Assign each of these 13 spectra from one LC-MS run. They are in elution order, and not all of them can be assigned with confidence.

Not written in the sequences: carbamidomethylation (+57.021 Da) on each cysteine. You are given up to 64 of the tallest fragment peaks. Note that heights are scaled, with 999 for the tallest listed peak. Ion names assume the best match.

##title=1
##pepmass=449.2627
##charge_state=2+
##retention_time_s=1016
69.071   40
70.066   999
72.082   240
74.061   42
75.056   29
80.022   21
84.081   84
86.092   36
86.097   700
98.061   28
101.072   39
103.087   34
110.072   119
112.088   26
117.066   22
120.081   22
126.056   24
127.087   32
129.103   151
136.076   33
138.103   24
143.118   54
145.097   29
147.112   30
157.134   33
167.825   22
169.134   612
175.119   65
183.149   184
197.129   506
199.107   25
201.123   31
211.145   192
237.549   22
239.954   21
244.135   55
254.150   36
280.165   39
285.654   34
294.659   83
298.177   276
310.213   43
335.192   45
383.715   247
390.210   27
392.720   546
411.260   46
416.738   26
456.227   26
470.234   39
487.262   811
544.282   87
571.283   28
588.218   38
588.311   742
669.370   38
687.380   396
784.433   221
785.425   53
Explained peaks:
m/z 70.066: imm P
m/z 487.262: y5
m/z 588.311: y6
m/z 86.097: imm L/I
m/z 169.134: internal PV-CO
m/z 392.720: y8^2+
m/z 197.129: internal PV
m/z 687.380: y7
m/z 298.177: internal PVT
m/z 383.715: y8-H2O^2+
m/z 72.082: imm V
m/z 784.433: y8
m/z 211.145: b2
m/z 183.149: a2
m/z 294.659: y6^2+
m/z 175.119: y1
m/z 244.135: y5^2+
m/z 411.260: b4
m/z 310.213: b3
m/z 74.061: imm T
m/z 470.234: y5-NH3
m/z 280.165: internal PVT-H2O
m/z 669.370: y7-H2O
m/z 285.654: y6-H2O^2+
m/z 201.123: internal VT
m/z 571.283: y6-NH3
m/z 390.210: y4
m/z 112.088: imm R-NH3
m/z 199.107: internal TP
Putative peptide: IPVTPSGAR [99%]
Error: +3.2 ppm
Measured neutral mass: 896.511 Da

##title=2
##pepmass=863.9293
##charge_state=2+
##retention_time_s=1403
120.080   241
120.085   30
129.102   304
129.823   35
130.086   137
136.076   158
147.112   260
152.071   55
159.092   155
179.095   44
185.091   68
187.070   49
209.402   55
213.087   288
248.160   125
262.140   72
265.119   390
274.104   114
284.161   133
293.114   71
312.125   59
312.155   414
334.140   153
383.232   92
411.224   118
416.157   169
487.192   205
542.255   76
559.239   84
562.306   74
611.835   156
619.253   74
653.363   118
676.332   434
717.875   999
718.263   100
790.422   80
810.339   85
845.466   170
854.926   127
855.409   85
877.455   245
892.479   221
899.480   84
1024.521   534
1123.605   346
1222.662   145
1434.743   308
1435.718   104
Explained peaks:
m/z 717.875: y13^2+
m/z 1024.521: y9
m/z 312.155: internal PDV
m/z 265.119: a2
m/z 1434.743: y13
m/z 129.102: y1-H2O
m/z 213.087: internal PD
m/z 147.112: y1
m/z 877.455: y8
m/z 120.080: imm F
m/z 136.076: imm Y
m/z 611.835: y11^2+
m/z 1222.662: y11
m/z 130.086: y1-NH3
m/z 854.926: p-H2O^2+
m/z 411.224: internal PDVV
m/z 653.363: y6
m/z 855.409: p-NH3^2+
m/z 790.422: y7
m/z 293.114: b2
m/z 185.091: internal PD-CO
Putative peptide: EYPDVVFSHGTGYKK [99%]
Error: +4.5 ppm
From protein: Basic membrane protein (ANACAC_00400, B0MA26)
Residues: 168-182
Measured neutral mass: 1725.844 Da

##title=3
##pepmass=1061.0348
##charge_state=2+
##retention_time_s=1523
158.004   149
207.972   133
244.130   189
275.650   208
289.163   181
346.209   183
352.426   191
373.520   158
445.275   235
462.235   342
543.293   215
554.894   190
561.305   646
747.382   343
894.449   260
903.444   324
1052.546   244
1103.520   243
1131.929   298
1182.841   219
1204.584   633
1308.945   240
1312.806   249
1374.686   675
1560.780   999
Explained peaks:
m/z 1560.780: y14
m/z 1374.686: y13
m/z 561.305: b5
m/z 1204.584: y11
m/z 747.382: b6
m/z 462.235: b4
m/z 445.275: y4
m/z 543.293: b5-H2O
m/z 244.130: internal DK
m/z 346.209: y3
Putative peptide: FADKVWGISGDNKEEVAQK [90%]
Error: +0.6 ppm
From protein: Alcohol dehydrogenase, iron-dependent (ANACAC_01728, B0MDT5)
Residues: 311-329
Measured neutral mass: 2120.055 Da

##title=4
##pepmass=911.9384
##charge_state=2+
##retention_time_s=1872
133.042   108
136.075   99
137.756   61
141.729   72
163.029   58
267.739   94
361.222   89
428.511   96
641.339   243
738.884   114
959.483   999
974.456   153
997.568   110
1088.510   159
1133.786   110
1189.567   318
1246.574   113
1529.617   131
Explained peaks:
m/z 959.483: y11
m/z 1189.567: y13
m/z 1088.510: y12
m/z 133.042: imm C(cam)
Putative peptide: VGCFGLTEPGAGTDASGVK [60%]
Measured neutral mass: 1821.862 Da

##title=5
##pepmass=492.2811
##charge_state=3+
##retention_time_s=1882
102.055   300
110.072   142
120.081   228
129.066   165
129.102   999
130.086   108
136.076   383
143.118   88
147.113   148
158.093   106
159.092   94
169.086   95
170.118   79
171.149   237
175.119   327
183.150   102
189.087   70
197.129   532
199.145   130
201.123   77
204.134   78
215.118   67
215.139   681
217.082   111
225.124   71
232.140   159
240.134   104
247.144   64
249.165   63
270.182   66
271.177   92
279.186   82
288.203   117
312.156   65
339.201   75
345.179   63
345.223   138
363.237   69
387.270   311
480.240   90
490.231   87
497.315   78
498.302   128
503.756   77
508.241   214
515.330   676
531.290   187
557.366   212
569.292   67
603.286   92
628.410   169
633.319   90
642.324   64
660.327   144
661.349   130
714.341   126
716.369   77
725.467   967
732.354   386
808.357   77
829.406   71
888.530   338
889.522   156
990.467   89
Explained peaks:
m/z 725.467: y6
m/z 215.139: a2
m/z 515.330: y4
m/z 732.354: b6-H2O
m/z 136.076: imm Y
m/z 888.530: y7
m/z 175.119: y1
m/z 387.270: y3
m/z 102.055: a1
m/z 508.241: internal SEKY
m/z 628.410: y5
m/z 498.302: y4-NH3
m/z 288.203: y2
m/z 217.082: internal SE
m/z 158.093: y1-NH3
m/z 271.177: y2-NH3
m/z 201.123: internal IS
m/z 339.201: internal PLQ
m/z 829.406: b7-H2O
m/z 225.124: b2-H2O
m/z 189.087: internal SE-CO
m/z 363.237: y6^2+
m/z 569.292: b5-H2O
m/z 312.156: b3-H2O
m/z 345.179: internal SEK
Putative peptide: EISEKYPLQVIR [99%]
Error: +1.6 ppm
From protein: Cysteine--tRNA ligase (cysS, B0MA36)
Residues: 280-291
Measured neutral mass: 1473.821 Da

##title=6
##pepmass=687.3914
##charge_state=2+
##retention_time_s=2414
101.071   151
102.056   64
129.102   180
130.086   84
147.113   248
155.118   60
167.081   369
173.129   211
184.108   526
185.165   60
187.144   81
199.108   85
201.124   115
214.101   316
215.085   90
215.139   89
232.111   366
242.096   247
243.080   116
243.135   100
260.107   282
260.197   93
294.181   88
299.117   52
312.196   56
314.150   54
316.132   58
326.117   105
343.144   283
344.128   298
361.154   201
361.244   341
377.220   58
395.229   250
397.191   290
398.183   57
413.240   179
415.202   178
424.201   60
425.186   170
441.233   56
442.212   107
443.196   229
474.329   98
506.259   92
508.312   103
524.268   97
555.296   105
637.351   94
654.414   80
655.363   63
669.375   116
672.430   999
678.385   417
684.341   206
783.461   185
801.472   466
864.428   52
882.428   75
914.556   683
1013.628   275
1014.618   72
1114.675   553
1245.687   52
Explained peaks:
m/z 672.430: y6
m/z 914.556: y8
m/z 1114.675: y10
m/z 801.472: y7
m/z 678.385: p-H2O^2+
m/z 232.111: a2
m/z 361.244: y3
m/z 344.128: b3-NH3
m/z 343.144: b3-H2O
m/z 260.107: b2
m/z 1013.628: y9
m/z 147.113: y1
m/z 242.096: b2-H2O
m/z 443.196: b4-NH3
m/z 173.129: internal TV-CO
m/z 684.341: b6-H2O
m/z 361.154: b3
m/z 783.461: y7-H2O
m/z 129.102: y1-H2O
m/z 413.240: internal PTIT
m/z 101.071: a1
m/z 243.080: b2-NH3
m/z 201.124: internal TV
m/z 442.212: b4-H2O
m/z 555.296: b5-H2O
m/z 243.135: internal LE
m/z 474.329: y4
m/z 260.197: y2
m/z 215.139: internal TI
m/z 199.108: internal PT
m/z 130.086: y1-NH3
m/z 187.144: internal TI-CO
m/z 654.414: y6-H2O
m/z 102.056: imm E
m/z 441.233: internal LEPT
Putative peptide: QMTVLEPTITIK [99%]
Error: +3.4 ppm
From protein: Metallo-beta-lactamase domain protein (ANACAC_01512, B0MD69)
Residues: 364-375
Measured neutral mass: 1372.768 Da

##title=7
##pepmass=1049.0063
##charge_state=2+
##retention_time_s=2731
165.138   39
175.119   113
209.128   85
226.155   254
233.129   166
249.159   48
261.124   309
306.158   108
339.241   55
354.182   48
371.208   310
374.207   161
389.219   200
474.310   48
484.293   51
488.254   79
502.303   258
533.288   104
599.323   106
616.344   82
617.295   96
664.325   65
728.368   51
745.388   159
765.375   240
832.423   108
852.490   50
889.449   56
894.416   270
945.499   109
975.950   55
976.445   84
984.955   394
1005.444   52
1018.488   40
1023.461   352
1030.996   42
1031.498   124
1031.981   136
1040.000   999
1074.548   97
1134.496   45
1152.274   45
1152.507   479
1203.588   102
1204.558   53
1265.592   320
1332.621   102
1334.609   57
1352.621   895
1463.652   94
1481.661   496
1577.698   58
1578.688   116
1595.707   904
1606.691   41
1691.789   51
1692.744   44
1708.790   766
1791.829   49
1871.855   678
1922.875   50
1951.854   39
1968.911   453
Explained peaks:
m/z 1040.000: p-H2O^2+
m/z 1595.707: y13
m/z 1352.621: y11
m/z 1708.790: y14
m/z 1871.855: y15
m/z 1481.661: y12
m/z 1152.507: y9
m/z 1968.911: y16
m/z 984.955: y16^2+
m/z 1023.461: y8
m/z 1265.592: y10
m/z 371.208: b3-H2O
m/z 261.124: internal PY
m/z 894.416: y7
m/z 502.303: b4
m/z 226.155: b2
m/z 765.375: y6
m/z 389.219: b3
m/z 233.129: internal PY-CO
m/z 374.207: internal PYL
m/z 745.388: b6
m/z 1578.688: y13-NH3
m/z 175.119: y1
m/z 945.499: b8
m/z 832.423: b7
m/z 306.158: y2
m/z 599.323: b5-NH3
m/z 533.288: y4
m/z 1203.588: b10
m/z 1332.621: b11
m/z 1074.548: b9
m/z 617.295: internal PYLNE
m/z 1463.652: y12-H2O
m/z 209.128: b2-NH3
m/z 976.445: y16-NH3^2+
m/z 616.344: b5
m/z 488.254: internal PYLN
m/z 664.325: y5
m/z 1577.698: y13-H2O
m/z 1334.609: y11-H2O
m/z 975.950: y16-H2O^2+
m/z 1005.444: y8-H2O
m/z 728.368: b6-NH3
m/z 484.293: b4-H2O
m/z 1922.875: b16
m/z 1791.829: b15
m/z 474.310: a4
m/z 1134.496: y9-H2O
Putative peptide: KPYLNESLEEETMNIMR [99%]
Error: +3.0 ppm
From protein: Glycolate oxidase, subunit GlcD (ANACAC_01353, B0MCR1)
Residues: 431-447
Measured neutral mass: 2095.998 Da

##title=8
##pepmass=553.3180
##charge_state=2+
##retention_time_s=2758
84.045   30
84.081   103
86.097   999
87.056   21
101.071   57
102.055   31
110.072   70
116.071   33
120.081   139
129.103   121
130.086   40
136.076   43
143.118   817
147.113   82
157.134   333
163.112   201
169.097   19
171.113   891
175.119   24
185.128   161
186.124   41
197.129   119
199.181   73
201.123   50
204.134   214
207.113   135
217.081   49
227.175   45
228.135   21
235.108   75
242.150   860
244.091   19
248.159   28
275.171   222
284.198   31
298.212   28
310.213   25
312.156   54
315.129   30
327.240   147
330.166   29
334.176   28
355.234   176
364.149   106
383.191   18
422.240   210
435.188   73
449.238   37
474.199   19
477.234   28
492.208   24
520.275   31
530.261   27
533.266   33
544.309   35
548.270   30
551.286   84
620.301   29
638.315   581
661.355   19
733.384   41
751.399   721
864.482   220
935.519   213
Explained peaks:
m/z 86.097: imm L/I
m/z 171.113: b2
m/z 242.150: b3
m/z 143.118: a2
m/z 751.399: y7
m/z 638.315: y6
m/z 157.134: internal LA-CO
m/z 275.171: y3
m/z 864.482: y8
m/z 204.134: y2
m/z 935.519: y9
m/z 422.240: y4
m/z 355.234: b4
m/z 185.128: internal LA
m/z 327.240: a4
m/z 120.081: imm F
m/z 129.103: y1-H2O
m/z 364.149: internal SEF
m/z 84.081: imm K-NH3
m/z 551.286: y5
m/z 147.113: y1
m/z 199.181: internal II-CO
m/z 435.188: internal SEFA
m/z 312.156: internal ISE-H2O
m/z 201.123: internal IS
m/z 217.081: internal SE
m/z 227.175: internal II
m/z 733.384: y7-H2O
m/z 186.124: y2-H2O
m/z 130.086: y1-NH3
m/z 544.309: p-H2O^2+
m/z 533.266: y5-H2O
m/z 102.055: imm E
m/z 84.045: imm E-H2O
m/z 330.166: internal ISE
m/z 620.301: y6-H2O
m/z 298.212: internal LAI
m/z 477.234: internal ISEF
Putative peptide: GLAIISEFAGK [99%]
Error: +3.2 ppm
From protein: DNA-directed RNA polymerase subunit beta' (rpoC, B0MHE6)
Residues: 957-967
Measured neutral mass: 1104.621 Da

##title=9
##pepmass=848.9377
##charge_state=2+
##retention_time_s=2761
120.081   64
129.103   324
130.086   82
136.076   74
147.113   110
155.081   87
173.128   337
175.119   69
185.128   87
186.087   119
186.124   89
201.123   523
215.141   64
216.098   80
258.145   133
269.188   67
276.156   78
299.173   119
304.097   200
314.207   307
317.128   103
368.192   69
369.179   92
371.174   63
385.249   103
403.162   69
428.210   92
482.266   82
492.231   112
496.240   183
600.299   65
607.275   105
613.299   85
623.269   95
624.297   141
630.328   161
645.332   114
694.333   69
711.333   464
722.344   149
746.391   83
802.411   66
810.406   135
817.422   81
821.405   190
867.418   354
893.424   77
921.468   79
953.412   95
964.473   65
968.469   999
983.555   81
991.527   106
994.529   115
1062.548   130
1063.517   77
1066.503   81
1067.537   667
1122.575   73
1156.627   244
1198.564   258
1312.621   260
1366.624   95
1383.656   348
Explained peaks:
m/z 968.469: y9
m/z 1067.537: y10
m/z 201.123: b2
m/z 711.333: y6
m/z 867.418: y8
m/z 1383.656: y13
m/z 173.128: a2
m/z 129.103: y1-H2O
m/z 314.207: b3
m/z 1312.621: y12
m/z 496.240: y4
m/z 630.328: b6
m/z 624.297: y5
m/z 810.406: y7
m/z 258.145: y2-H2O
m/z 186.087: internal AN
m/z 299.173: internal IAN
m/z 147.113: y1
m/z 607.275: y5-NH3
m/z 385.249: b4
m/z 317.128: internal ANM
m/z 1366.624: y13-NH3
m/z 185.128: internal IA
m/z 613.299: b6-NH3
m/z 130.086: y1-NH3
m/z 482.266: b5-NH3
m/z 216.098: internal SQ
m/z 276.156: y2
m/z 136.076: imm Y
Putative peptide: SLIANMVTGVSQGYEK [99%]
Error: +6.3 ppm
From protein: Large ribosomal subunit protein uL6 (rplF, B0MGV2)
Residues: 71-86
Measured neutral mass: 1695.861 Da

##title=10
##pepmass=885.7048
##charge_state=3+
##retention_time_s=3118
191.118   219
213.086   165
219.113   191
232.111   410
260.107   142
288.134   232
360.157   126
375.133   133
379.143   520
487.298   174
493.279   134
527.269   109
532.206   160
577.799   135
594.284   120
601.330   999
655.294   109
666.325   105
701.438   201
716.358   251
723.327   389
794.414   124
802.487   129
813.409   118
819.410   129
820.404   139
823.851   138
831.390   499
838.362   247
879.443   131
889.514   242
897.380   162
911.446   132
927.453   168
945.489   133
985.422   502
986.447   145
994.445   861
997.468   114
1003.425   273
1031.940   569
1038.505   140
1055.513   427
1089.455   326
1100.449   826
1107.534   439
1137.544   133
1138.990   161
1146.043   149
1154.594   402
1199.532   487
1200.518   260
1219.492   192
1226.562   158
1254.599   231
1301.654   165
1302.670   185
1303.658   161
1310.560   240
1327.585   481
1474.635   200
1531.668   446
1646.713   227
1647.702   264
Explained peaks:
m/z 1100.449: y8
m/z 1031.940: y17^2+
m/z 379.143: b3
m/z 985.422: y7
m/z 1199.532: y9
m/z 1327.585: y10
m/z 1531.668: y12
m/z 232.111: internal CV-CO
m/z 723.327: y5
m/z 1089.455: y18^2+
m/z 1003.425: y16^2+
m/z 838.362: y6
m/z 1310.560: y10-NH3
m/z 1646.713: y13
m/z 191.118: a2
m/z 1474.635: y11
m/z 219.113: b2
m/z 213.086: internal PD
m/z 897.380: y14^2+
m/z 1138.990: y19^2+
m/z 532.206: internal PDFDG
m/z 260.107: internal CV
m/z 823.851: y13^2+
m/z 375.133: internal CVD
m/z 360.157: internal PDF
m/z 594.284: y4
m/z 655.294: y10-H2O^2+
Putative peptide: FACVDGPDFDGFQVDFDECMKR [99%]
Error: +1.9 ppm
From protein: Oxidoreductase NAD-binding domain protein (ANACAC_02626, B0MGB6)
Residues: 219-240
Measured neutral mass: 2654.093 Da

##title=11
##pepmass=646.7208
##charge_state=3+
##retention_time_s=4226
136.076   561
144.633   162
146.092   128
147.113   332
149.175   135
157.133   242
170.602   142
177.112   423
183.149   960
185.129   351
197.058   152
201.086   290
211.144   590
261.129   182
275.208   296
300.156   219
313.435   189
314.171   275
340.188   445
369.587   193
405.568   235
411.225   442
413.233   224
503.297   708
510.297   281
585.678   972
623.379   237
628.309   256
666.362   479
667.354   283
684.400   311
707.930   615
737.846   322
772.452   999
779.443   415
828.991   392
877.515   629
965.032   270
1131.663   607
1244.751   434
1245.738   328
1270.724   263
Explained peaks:
m/z 772.452: y14^2+
m/z 877.515: y16^2+
m/z 707.930: y13^2+
m/z 1131.663: y10
m/z 340.188: internal PLE
m/z 411.225: internal APLE
m/z 1244.751: y11
m/z 828.991: y15^2+
m/z 185.129: b2
m/z 147.113: y1
m/z 275.208: y2
m/z 510.297: internal PLEAV
m/z 314.171: internal LEA
m/z 157.133: a2
m/z 623.379: internal PLEAVL
m/z 300.156: internal EAV
Putative peptide: LAPLEAVLSTATHFVLKK [90%]
Error: +2.9 ppm
From protein: Transcriptional regulator, AsnC family (ANACAC_02011, B0MEL6)
Residues: 126-143
Measured neutral mass: 1937.141 Da

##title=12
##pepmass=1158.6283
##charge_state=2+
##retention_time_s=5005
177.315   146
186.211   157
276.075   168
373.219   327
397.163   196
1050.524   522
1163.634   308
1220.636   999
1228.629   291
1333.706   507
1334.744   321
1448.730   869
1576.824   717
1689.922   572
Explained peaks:
m/z 1220.636: y12
m/z 1448.730: y14
m/z 1576.824: y15
m/z 1689.922: y16
m/z 1050.524: y10
m/z 1333.706: y13
m/z 373.219: y3
Putative peptide: GVLEDILKDLGLGGASEYIPTR [90%]
Error: +2.1 ppm
From protein: Phenylalanine--tRNA ligase beta subunit (pheT, B0MJ29)
Residues: 628-649
Measured neutral mass: 2315.242 Da

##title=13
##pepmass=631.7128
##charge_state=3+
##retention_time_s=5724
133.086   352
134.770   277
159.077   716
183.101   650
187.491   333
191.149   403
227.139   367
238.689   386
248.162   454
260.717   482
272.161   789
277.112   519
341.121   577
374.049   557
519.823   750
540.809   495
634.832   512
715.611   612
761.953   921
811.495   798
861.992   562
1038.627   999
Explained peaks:
m/z 1038.627: y10
m/z 761.953: y16^2+
m/z 811.495: y17^2+
m/z 272.161: b3
m/z 519.823: y10^2+
m/z 159.077: b2
m/z 248.162: y2
Putative peptide: TGLVGGAVSIHGGIILSITK [90%]
Error: +3.7 ppm
From protein: Glycolate oxidase, subunit GlcD (ANACAC_01345, B0MCQ3)
Residues: 81-100
Measured neutral mass: 1892.117 Da

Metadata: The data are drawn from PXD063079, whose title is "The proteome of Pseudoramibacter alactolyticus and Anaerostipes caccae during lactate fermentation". Species in the dataset: Anaerostipes caccae and Pseudoramibacter alactolyticus. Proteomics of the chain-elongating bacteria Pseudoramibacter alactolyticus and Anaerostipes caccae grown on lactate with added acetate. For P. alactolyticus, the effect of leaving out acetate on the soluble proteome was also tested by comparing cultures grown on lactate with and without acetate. Sample details: material: cells; time: mid-exponential phase. The proteins underwent trypsin digestion. Instrument used: Q Exactive. Fragmentation used: HCD.